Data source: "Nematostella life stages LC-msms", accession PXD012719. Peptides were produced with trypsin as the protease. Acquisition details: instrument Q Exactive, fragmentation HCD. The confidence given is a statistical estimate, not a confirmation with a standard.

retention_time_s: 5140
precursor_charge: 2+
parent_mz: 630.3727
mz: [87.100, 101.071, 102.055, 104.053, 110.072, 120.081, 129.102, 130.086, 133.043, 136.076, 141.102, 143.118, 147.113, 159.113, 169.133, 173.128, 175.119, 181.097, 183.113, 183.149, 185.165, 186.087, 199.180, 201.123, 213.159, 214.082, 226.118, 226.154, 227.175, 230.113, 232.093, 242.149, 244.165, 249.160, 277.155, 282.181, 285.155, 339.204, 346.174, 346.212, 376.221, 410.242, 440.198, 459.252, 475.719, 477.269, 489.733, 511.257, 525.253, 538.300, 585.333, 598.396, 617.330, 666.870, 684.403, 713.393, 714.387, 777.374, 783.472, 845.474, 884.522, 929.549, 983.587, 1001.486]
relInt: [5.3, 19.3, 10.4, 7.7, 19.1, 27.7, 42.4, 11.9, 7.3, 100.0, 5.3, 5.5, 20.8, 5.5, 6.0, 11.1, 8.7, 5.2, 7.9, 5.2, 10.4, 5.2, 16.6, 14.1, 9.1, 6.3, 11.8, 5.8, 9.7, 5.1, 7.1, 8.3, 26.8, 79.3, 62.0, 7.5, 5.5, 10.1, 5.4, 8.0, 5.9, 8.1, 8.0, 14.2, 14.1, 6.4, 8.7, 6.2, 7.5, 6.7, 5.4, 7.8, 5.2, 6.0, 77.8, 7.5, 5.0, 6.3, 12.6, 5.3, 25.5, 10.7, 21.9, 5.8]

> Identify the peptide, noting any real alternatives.
YLVTVPQLAQK
Probability correct: 99%
Competing matches: n/a

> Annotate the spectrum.
147.113 y1
346.212 y3
684.403 y6
783.472 y7
884.522 y8
983.587 y9
277.155 b2
376.221 b3
477.269 b4
129.102 y1-H2O
130.086 y1-NH3
249.160 a2
173.128 internal VT-CO
183.113 internal VT-H2O
185.165 internal LV-CO
201.123 internal VT
213.159 internal LV
226.118 internal PQ
242.149 internal QL
339.204 internal PQL
410.242 internal PQLA
538.300 internal PQLAQ
101.071 imm(Q)
136.076 imm(Y)